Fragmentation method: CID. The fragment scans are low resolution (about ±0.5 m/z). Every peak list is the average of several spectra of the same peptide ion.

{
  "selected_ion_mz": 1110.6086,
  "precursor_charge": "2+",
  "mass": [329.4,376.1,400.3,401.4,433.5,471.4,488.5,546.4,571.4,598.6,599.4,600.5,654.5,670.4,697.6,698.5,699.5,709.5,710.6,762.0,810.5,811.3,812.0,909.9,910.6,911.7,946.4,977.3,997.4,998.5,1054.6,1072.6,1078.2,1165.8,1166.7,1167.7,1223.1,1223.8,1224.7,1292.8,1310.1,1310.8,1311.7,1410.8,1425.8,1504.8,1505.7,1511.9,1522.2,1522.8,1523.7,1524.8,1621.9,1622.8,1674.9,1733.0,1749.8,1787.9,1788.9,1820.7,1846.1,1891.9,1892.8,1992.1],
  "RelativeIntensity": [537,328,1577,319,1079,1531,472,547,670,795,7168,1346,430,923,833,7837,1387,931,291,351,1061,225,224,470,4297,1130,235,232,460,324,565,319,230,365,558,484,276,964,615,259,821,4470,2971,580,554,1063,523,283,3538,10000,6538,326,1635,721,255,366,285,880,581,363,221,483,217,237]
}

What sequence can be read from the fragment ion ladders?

For the precursor at m/z 1110.6086 in charge state 2+, the neutral mass is 2219.203 Da.

y ladder as read from the C-terminus, with water plus a proton (19.018) as the base:
y2 433.5: +414.5 = tentatively G + K(+229.16), order unknown
y3 546.4: +112.9 = L/I
y4 709.5: +163.1 = Y
y5 810.5: +101.0 = T
y(n) 1166.7: +356.2 = a gap, not read here
y(n) 1223.8: +57.1 = G
y(n) 1310.8: +87.0 = S
y(n) 1425.8: +115.0 = D
y(n) 1522.8: +97.0 = P
y(n) 1621.9: +99.1 = V
y(n) 1749.8: +127.9 = Q
Delta mass, final y ion to intact peptide (MH+): 470.4 = tentatively L/I + Q, after taking off the terminal +229.16, order unknown

b ions, from the N-terminus, starting at a proton (1.007):
b1 329.4: +328.4 = V with the terminal +229.16
b2 400.3: +70.9 = A
b3 471.4: +71.1 = A
b4 599.4: +128.0 = Q
b5 698.5: +99.1 = V
b7 910.6: +212.1 = tentatively D + P, or L/I + V, order unknown
b9 1054.6: +144.0 = tentatively G + S, order unknown
b(n) 1410.8: +356.2 = a gap, not read here
b(n) 1511.9: +101.1 = T
b(n) 1674.9: +163.0 = Y
b(n) 1787.9: +113.0 = L/I
Gap between the last b ion and the whole peptide (MH+, less water): 414.3 = tentatively G + K(+229.16), order unknown

What the steps support is [TMT6plex]-VAAQVPDSG[gap 356.2]TYL[gap 414.5]; they leave the rest open. Mass does not tell L from I, so L stands for either.

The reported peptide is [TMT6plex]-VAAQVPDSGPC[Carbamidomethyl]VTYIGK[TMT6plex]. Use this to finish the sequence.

The gap of 356.2 is PC[Carbamidomethyl]V, calculated 356.152.
The gap of 414.5 is GK[TMT6plex], calculated 414.279.
Whole peptide: calculated 2219.203 Da, measured 2219.203.

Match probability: 0.99
Peak labels: 1522.8 [y12] | 698.5 [b5] | 599.4 [b4] | 1523.7 [y12 iso1] | 1310.8 [y10] | 910.6 [b7] | 1621.9 [y13] | 400.3 [b2] | 471.4 [b3] | 699.5 [b5 iso1] | 600.5 [b4 iso1] | 911.7 [b7 iso1] | 433.5 [y2] | 1504.8 [y12-H2O] | 810.5 [y5] | 1223.8 [y9] | 709.5 [y4] | 670.4 [a5] | 1787.9 [b15] | 1622.8 [y13 iso1] | 571.4 [a4] | 1224.7 [y9 iso1] | 1788.9 [b15 iso1] | 1410.8 [b12] | 1054.6 [b9] | 1166.7 [y8] | 1425.8 [y11] | 546.4 [y3] | 329.4 [b1] | 1505.7 [y12-H2O iso1] | 1167.7 [y8 iso1] | 1733.0 [y14-NH3] | 762.0 [y12²⁺] | 401.4 [b2 iso1] | 710.6 [y4 iso1] | 1749.8 [y14] | 1511.9 [b13] | 1292.8 [y10-H2O] | 1674.9 [b14]